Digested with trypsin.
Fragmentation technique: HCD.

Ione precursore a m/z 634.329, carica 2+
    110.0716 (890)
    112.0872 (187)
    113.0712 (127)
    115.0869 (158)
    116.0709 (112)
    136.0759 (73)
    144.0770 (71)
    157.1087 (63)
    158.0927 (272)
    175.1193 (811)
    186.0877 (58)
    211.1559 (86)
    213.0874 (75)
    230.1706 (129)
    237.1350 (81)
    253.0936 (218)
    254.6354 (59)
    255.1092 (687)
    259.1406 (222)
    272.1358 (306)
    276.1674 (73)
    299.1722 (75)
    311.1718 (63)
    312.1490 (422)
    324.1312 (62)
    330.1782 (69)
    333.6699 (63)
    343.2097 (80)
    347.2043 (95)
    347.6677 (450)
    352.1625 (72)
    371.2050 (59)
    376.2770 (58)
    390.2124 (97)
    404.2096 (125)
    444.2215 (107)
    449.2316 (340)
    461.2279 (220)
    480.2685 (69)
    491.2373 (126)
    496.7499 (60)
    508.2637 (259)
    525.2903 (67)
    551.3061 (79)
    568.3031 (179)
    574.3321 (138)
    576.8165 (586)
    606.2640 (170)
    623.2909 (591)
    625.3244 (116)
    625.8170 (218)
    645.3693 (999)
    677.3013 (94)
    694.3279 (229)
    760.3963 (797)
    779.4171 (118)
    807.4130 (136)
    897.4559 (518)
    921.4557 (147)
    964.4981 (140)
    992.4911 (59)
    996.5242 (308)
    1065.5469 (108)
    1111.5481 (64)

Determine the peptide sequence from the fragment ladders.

The precursor m/z of 634.329 at charge 2+ translates to a neutral mass of 1266.643 Da.

y ladder (C-terminus first), start = water + proton (19.018):
y1 175.1193: +156.1015 = R
y2 276.1674: +101.0481 = T
y3 347.2043: +71.0369 = A
y5 574.3321: +227.1278 = a gap that fits A + R, or L/I + N, or Q + V (order open)
y6 645.3693: +71.0372 = A
y7 760.3963: +115.0270 = D
y8 897.4559: +137.0596 = H
y9 996.5242: +99.0683 = V
Delta mass, final y ion to intact peptide (MH+): 271.13 = a gap that fits D + R (order open)

Series: b; read from: N-terminus; start: a proton (1.007):
b2 272.1358: +271.1285 = a gap that fits D + R (order open)
b3 371.2050: +99.0692 = V
b4 508.2637: +137.0587 = H
b5 623.2909: +115.0272 = D
b6 694.3279: +71.0370 = A
b7 807.4130: +113.0851 = L/I
b8 921.4557: +114.0427 = N
b9 992.4911: +71.0354 = A
Going from the last b ion to the whole peptide (MH+ minus water): 257.15 = a gap that fits R + T (order open)

Putting the steps together: [271.1285 Da]VHDALNATR. This is not a full sequence. Leu and Ile weigh the same, so both are written L.

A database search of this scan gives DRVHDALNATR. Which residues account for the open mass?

271.1285: DR, 271.128 by calculation
The whole peptide comes to 1266.643 Da, against 1266.643 measured.

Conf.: 0.99
What each peak is:
| m/z | ion |
|---|---|
| 175.1193 | y1 |
| 276.1674 | y2 |
| 347.2043 | y3 |
| 574.3321 | y5 |
| 645.3693 | y6 |
| 760.3963 | y7 |
| 897.4559 | y8 |
| 449.2316 | y8 2+ |
| 996.5242 | y9 |
| 576.8165 | y10 2+ |
| 272.1358 | b2 |
| 371.2050 | b3 |
| 508.2637 | b4 |
| 623.2909 | b5 |
| 312.1490 | b5 2+ |
| 694.3279 | b6 |
| 347.6677 | b6 2+ |
| 807.4130 | b7 |
| 404.2096 | b7 2+ |
| 921.4557 | b8 |
| 461.2279 | b8 2+ |
| 992.4911 | b9 |
| 496.7499 | b9 2+ |
| 157.1087 | y1-H2O |
| 158.0927 | y1-NH3 |
| 259.1406 | y2-NH3 |
| 330.1782 | y3-NH3 |
| 444.2215 | y4-NH3 |
| 568.3031 | y10-NH3 2+ |
| 255.1092 | b2-NH3 |
| 491.2373 | b4-NH3 |
| 606.2640 | b5-NH3 |
| 677.3013 | b6-NH3 |
| 343.2097 | a3 |
| 480.2685 | a4 |
| 779.4171 | a7 |
| 964.4981 | a9 |
| 625.3244 | precursor-H2O 2+ |
| 625.8170 | precursor-NH3 2+ |
| 186.0877 | internal-NA |
| 237.1350 | internal-VH |
| 253.0936 | internal-HD |
| 299.1722 | internal-ALN |
| 324.1312 | internal-HDA |
| 352.1625 | internal-VHD |
| 110.0716 | H immonium |
| 112.0872 | R-NH3 immonium |